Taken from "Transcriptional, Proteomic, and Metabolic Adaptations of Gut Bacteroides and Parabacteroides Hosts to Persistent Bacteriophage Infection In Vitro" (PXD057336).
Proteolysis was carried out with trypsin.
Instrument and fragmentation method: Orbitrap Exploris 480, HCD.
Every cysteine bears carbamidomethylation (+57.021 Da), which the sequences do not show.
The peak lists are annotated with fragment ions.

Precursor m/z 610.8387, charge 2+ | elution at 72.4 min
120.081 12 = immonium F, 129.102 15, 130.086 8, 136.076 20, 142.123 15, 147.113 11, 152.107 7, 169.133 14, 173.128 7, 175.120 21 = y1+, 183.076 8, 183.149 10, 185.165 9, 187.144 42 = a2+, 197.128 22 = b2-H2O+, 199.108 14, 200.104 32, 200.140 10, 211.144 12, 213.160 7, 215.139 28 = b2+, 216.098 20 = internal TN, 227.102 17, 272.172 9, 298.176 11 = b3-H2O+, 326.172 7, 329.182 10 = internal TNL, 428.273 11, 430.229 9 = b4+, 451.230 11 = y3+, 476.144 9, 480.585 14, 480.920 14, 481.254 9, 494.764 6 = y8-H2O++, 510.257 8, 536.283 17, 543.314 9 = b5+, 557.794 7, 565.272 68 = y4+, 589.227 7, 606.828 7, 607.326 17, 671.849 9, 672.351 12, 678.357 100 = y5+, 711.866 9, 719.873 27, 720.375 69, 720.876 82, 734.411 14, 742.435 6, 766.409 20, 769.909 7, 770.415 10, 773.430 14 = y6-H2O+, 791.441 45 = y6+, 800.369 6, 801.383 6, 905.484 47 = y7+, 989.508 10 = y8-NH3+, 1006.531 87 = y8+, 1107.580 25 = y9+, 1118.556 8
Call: LTTNLINFER [0.90]
Modifications: none
Mass error: +5.5 ppm
Backbone bonds with an ion: 8 of 9
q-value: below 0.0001
Stretches of unproven order: F8-E9
Probably mixed in: MDNDIPLVVPEVNAADAKDRPR (4+, m/z 609.56): y2+ at 272.172, y3+ at 428.273, b4+ at 476.144, b5+ at 589.227, y6+ at 742.435